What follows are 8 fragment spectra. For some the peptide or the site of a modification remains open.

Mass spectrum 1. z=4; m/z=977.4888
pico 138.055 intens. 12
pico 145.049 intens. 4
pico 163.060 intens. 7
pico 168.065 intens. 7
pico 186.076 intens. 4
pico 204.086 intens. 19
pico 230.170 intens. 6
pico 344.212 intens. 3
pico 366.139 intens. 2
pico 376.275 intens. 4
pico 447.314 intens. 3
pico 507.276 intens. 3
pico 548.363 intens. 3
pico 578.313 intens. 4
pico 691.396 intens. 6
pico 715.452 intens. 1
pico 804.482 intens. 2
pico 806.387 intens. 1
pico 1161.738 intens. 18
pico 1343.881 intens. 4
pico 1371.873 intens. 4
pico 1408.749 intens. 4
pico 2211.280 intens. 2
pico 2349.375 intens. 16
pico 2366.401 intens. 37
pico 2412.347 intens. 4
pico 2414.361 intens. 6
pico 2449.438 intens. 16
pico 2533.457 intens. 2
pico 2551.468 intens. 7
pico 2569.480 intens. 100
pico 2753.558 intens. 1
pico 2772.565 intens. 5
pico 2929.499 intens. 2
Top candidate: (tmt)-NYAIIK(tmt)PIGFN(HexNAc2Hex7)ETAK(tmt), very likely, 90%
Molecular formula: C160[13C]12H279N24[15N]3O73 | Explained intensity: 77% | Organism: Homo sapiens | Neutral mass: 3905.926 Da
Explained peaks: 138.055: HexNAc fragment, 168.065: HexNAc-2H2O, 186.076: HexNAc-H2O, 204.086: HexNAc, 230.170: intact tag, 344.212: b1, 366.139: HexHexNAc, 376.275: y1, 447.314: y2, 507.276: b2, 548.363: y3, 578.313: b3, 691.396: b4, 804.482: b5, 1161.738: b6, 1343.881: a8, 1371.873: b8, 2366.401: Y0, 2569.480: Y1, 2772.565: Y2

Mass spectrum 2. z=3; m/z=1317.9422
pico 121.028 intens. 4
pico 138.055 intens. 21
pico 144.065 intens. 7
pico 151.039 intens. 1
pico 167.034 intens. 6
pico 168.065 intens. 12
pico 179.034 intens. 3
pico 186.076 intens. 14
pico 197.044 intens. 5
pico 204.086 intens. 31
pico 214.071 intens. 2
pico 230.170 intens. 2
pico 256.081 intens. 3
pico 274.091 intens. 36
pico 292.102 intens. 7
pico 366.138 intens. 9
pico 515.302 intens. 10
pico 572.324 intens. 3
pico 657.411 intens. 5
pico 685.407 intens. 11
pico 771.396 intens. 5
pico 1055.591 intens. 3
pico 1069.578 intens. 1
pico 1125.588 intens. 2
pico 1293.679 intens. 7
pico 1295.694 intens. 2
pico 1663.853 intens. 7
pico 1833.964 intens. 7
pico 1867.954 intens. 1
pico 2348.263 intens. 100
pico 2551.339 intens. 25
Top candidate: unknown
Neutral mass: 3950.805 Da

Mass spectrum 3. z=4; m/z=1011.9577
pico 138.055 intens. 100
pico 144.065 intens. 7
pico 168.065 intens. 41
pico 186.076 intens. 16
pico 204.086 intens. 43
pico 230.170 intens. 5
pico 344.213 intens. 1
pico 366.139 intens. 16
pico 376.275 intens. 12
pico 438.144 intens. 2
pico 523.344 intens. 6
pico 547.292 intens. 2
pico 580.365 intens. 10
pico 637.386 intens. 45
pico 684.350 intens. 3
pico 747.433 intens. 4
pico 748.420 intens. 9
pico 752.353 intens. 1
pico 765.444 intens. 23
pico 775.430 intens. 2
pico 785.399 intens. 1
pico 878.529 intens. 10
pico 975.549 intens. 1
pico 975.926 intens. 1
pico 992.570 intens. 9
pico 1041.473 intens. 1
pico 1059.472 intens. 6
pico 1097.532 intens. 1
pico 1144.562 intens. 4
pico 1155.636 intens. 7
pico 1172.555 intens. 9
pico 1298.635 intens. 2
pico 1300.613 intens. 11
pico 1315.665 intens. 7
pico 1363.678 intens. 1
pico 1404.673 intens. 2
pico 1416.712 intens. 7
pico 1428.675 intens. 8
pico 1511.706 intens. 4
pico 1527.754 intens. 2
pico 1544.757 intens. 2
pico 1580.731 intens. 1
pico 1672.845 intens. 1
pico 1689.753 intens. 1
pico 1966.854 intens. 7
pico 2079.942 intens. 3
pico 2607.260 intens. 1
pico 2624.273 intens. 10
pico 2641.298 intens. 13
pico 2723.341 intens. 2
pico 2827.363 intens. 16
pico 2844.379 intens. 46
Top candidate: (tmt)-NHTC(cam)NLQQTC(cam)YNLQGGFK(tmt) carrying about 1404 Da of N-glycan of unsettled composition, very likely, 90%
Neutral mass: 4043.802 Da
Explained peaks: 138.055: HexNAc fragment, 144.065: HexNAc fragment, 168.065: HexNAc-2H2O, 186.076: HexNAc-H2O, 204.086: HexNAc, 230.170: intact tag, 344.213: b1, 366.139: HexHexNAc, 376.275: y1, 438.144: int. C(cam)YN, 523.344: y2, 580.365: y3, 637.386: y4, 748.420: y5-NH3, 765.444: y5, 878.529: y6, 975.549: y7-NH3, 992.570: y7, 1097.532: b7, 1155.636: y8, 1298.635: y9-NH3, 1315.665: y9, 1416.712: y10, 1527.754: y11-NH3, 1544.757: y11, 2641.298: Y0, 2844.379: Y1

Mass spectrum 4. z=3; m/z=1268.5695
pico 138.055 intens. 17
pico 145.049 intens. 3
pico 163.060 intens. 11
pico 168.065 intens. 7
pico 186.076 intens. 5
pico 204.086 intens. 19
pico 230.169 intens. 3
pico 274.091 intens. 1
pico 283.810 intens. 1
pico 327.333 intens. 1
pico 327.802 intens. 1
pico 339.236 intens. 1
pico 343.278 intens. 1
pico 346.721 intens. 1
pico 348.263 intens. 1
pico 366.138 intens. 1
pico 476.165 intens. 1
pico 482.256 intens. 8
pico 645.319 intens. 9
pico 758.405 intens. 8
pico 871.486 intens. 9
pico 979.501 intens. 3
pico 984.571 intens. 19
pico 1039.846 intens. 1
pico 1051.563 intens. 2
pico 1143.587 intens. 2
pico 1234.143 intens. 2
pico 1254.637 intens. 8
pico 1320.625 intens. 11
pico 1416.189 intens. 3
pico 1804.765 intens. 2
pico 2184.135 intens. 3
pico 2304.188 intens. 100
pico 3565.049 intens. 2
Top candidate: (tmt)-HDYILLPEDALTN(HexNAc2Hex8)TTR, very likely, 90%
Molecular formula: C154[13C]4H256N25[15N]O80 | Explained intensity: 78% | Organism: Homo sapiens | Neutral mass: 3802.687 Da
Explained peaks: 138.055: HexNAc fragment, 168.065: HexNAc-2H2O, 186.076: HexNAc-H2O, 204.086: HexNAc, 230.169: intact tag, 339.236: a1, 366.138: HexHexNAc, 482.256: b2, 645.319: b3, 758.405: b4, 871.486: b5, 984.571: b6, 1416.189: Y4++, 2304.188: Y1

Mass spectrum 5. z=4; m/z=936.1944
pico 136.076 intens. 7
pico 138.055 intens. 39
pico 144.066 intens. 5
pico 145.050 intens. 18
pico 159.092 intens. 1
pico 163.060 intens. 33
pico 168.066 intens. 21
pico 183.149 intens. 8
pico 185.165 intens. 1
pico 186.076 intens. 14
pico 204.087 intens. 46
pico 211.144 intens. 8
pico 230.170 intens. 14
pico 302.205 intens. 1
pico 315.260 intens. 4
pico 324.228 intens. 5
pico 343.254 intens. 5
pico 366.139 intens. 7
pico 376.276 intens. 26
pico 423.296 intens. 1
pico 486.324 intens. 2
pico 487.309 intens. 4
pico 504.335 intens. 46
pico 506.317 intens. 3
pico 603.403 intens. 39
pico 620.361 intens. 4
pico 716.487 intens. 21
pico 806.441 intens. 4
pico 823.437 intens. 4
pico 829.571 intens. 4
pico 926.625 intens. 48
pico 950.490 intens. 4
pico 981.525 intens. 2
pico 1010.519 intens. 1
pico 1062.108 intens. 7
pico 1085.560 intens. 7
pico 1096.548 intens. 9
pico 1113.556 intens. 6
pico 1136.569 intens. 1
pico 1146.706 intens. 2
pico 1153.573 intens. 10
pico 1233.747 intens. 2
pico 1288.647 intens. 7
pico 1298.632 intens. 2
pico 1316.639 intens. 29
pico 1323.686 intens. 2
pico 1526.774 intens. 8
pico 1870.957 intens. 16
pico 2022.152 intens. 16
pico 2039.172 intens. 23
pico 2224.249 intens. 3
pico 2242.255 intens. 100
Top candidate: (tmt)-IYN(HexNAc2Hex8)WSGYPLLVQK(tmt), very likely, 90%
Molecular formula: C157[13C]8H259N21[15N]2O73 | Explained intensity: 76% | Organism: Homo sapiens | Neutral mass: 3740.748 Da
Explained peaks: 136.076: imm. Y, 138.055: HexNAc fragment, 144.066: HexNAc fragment, 159.092: imm. W, 168.066: HexNAc-2H2O, 183.149: int. PL-CO, 186.076: HexNAc-H2O, 204.087: HexNAc, 211.144: int. PL, 230.170: intact tag, 302.205: y3++, 315.260: a1, 324.228: int. PLL, 343.254: b1, 366.139: HexHexNAc, 376.276: y1, 423.296: int. PLLV, 486.324: y2-H2O, 487.309: y2-NH3, 504.335: y2, 506.317: b2, 603.403: y3, 620.361: b3, 716.487: y4, 806.441: b4, 829.571: y5, 926.625: y6, 950.490: b6, 1085.560: a7, 1113.556: b7, 1146.706: y8, 1233.747: y9, 1323.686: b9, 2039.172: Y0, 2242.255: Y1

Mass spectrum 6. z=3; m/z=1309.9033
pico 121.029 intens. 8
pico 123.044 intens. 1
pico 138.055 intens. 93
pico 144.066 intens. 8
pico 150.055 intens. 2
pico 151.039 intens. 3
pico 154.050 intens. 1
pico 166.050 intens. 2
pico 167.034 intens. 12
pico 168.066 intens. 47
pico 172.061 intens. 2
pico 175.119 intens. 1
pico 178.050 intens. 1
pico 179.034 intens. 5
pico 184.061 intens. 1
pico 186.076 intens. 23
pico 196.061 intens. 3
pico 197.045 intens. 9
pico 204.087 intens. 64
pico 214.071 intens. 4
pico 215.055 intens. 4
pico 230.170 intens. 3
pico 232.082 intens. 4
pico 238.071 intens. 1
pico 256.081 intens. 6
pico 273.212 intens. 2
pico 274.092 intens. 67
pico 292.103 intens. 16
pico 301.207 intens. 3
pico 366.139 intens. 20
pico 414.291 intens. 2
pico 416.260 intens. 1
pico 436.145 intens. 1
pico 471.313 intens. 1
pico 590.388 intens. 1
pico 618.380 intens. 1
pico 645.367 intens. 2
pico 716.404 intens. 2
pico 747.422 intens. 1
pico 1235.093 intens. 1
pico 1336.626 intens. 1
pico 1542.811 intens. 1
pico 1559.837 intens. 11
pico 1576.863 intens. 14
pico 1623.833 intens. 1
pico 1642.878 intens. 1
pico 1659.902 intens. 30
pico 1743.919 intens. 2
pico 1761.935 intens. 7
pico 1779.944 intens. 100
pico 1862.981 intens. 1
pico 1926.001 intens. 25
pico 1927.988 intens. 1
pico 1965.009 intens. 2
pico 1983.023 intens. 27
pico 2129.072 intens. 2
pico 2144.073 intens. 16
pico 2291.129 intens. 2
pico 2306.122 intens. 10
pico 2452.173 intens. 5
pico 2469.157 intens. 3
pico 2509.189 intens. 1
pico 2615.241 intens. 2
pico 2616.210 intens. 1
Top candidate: (tmt)-ALGFEN(HexNAc4Hex5Fuc1NeuAc2)ATQALGR, very likely, 90%
Molecular formula: C156[13C]4H260N25[15N]O86 | Explained intensity: 76% | Organism: Homo sapiens | Neutral mass: 3926.688 Da
Explained peaks: 138.055: HexNAc fragment, 144.066: HexNAc fragment, 168.066: HexNAc-2H2O, 175.119: y1, 186.076: HexNAc-H2O, 204.087: HexNAc, 230.170: intact tag, 273.212: a1, 274.092: NeuAc-H2O, 292.103: NeuAc, 301.207: b1, 366.139: HexHexNAc, 414.291: b2, 416.260: y4, 471.313: b3, 590.388: a4, 618.380: b4, 645.367: y6, 716.404: y7, 747.422: b5, 1235.093: Y5++, 1576.863: Y0, 1779.944: Y1, 1926.001: Y1+Fuc, 1983.023: Y2, 2129.072: Y2+Fuc

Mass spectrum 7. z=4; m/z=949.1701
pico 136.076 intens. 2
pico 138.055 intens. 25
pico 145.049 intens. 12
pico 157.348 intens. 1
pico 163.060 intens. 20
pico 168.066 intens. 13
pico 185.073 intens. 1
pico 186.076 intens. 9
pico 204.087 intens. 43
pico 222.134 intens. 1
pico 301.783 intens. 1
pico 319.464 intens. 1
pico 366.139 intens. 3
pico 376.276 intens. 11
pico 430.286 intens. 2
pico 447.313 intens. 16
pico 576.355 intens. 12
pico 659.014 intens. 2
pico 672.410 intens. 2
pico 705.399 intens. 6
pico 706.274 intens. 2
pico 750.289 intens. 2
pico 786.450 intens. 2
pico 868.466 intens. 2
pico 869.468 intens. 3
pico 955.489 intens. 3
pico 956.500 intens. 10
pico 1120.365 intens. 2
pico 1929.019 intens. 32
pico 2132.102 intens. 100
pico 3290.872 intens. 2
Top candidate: (tmt)-TVLEN(HexNAc2Hex9)STSYEEAK(tmt), very likely, 90%
Molecular formula: C148[13C]8H255N19[15N]2O85 | Explained intensity: 82% | Organism: Homo sapiens | Neutral mass: 3792.651 Da
Explained peaks: 136.076: imm. Y, 138.055: HexNAc fragment, 168.066: HexNAc-2H2O, 186.076: HexNAc-H2O, 204.087: HexNAc, 366.139: HexHexNAc, 376.276: y1, 430.286: b2, 447.313: y2, 576.355: y3, 672.410: b4, 705.399: y4, 786.450: b5, 868.466: y5, 955.489: y6, 1929.019: Y0, 2132.102: Y1

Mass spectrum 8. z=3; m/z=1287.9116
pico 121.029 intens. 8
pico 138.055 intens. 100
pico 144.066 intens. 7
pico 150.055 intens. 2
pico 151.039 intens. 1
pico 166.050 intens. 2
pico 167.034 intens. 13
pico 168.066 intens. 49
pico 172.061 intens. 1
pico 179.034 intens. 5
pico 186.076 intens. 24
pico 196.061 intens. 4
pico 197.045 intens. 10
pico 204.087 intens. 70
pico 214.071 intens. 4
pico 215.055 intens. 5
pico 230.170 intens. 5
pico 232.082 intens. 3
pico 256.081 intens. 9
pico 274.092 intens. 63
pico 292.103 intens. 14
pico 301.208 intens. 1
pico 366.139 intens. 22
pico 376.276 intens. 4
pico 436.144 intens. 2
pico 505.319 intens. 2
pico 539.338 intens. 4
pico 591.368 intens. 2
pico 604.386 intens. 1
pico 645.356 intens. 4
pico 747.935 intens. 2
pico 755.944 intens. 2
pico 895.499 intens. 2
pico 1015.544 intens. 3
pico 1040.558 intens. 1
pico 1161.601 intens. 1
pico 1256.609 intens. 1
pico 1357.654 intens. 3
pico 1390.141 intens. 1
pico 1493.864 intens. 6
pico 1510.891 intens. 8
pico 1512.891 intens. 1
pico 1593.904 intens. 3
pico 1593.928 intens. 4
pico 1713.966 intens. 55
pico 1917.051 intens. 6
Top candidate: (tmt)-TFLNTTVEK(tmt) plus an N-glycan near 2351 Da; its composition is open, very likely, 90%
Neutral mass: 3860.713 Da
Explained peaks: 138.055: HexNAc fragment, 144.066: HexNAc fragment, 168.066: HexNAc-2H2O, 186.076: HexNAc-H2O, 204.087: HexNAc, 230.170: intact tag, 274.092: NeuAc-H2O, 292.103: NeuAc, 366.139: HexHexNAc, 376.276: y1, 505.319: y2, 591.368: b3, 604.386: y3, 755.944: Y0++, 1510.891: Y0, 1713.966: Y1, 1917.051: Y2

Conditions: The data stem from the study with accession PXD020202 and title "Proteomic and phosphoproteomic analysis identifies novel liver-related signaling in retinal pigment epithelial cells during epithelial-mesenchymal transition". The sample was prepared from Homo sapiens. Urea lysis, reduction/alkylation, trypsin digestion, TMT 10-plex labelling, high-pH reversed-phase fractionation (24 global, 12 Fe3+-IMAC phospho fractions), nano C18 LC on Q Exactive, data-dependent HCD top 12. Proteins were subjected to digestion with trypsin. Mass spectrometer used: Q Exactive. Fragment m/z values are singly charged equivalents where a charge could be assigned, and as recorded otherwise.